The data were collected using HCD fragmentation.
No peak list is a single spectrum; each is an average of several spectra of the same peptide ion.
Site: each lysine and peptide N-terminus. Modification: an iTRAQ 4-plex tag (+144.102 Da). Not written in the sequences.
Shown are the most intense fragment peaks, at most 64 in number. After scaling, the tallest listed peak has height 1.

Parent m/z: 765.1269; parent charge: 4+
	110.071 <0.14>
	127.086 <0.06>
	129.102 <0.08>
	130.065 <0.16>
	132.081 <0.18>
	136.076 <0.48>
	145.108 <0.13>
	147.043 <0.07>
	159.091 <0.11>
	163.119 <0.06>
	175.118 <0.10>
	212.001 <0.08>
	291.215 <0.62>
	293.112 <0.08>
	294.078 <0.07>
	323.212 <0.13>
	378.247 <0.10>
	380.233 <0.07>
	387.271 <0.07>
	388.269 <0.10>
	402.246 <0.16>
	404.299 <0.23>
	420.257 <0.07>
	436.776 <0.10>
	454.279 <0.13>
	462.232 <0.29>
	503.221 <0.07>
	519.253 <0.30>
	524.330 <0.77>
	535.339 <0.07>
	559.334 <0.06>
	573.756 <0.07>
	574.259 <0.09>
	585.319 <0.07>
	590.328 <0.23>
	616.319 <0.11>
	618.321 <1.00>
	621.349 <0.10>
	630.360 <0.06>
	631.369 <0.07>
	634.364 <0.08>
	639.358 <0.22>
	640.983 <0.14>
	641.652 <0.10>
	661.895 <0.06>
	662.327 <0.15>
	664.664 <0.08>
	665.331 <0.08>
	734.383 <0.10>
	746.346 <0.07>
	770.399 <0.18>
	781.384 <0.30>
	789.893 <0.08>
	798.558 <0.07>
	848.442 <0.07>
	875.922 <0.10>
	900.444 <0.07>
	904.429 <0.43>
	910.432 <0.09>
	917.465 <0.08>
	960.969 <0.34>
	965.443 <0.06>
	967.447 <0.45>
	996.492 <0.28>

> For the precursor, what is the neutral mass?
3056.478 Da [(m/z − 1.00728) × 4].

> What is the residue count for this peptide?
It has 27 residues.

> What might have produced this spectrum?
TTDGVYEGVAIGGDRYPGSTFMDHVLR (confidence 99%)

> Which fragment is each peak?
imm(H) (110.071); imm(Y) (136.076); cleaved tag (145.108); y1 (175.118); YE internal (293.112); y3 (387.271); b3 (462.232); b4 (519.253); y4 (524.330); a5 (590.328); b5 (618.321); y5-H2O (621.349); y5 (639.358); y17+++ (640.983); y18+++ (664.664); y6 (770.399); b6 (781.384); y13++ (789.893); y15++ (875.922); y7-NH3 (900.444); y16++ (904.429); b7 (910.432); y7 (917.465); y17++ (960.969); b8 (967.447); y18++ (996.492)

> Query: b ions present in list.
b3, b4, b5, b6, b7 and b8.

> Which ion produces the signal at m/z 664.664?
mz=664.664; ion=y18+++; description=the last 18 residues (AIGGDRYPGSTFMDHVLR), charge 3+

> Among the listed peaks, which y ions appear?
y1, y3, y4, y5, y6, y7, y13, y15, y16, y17 and y18.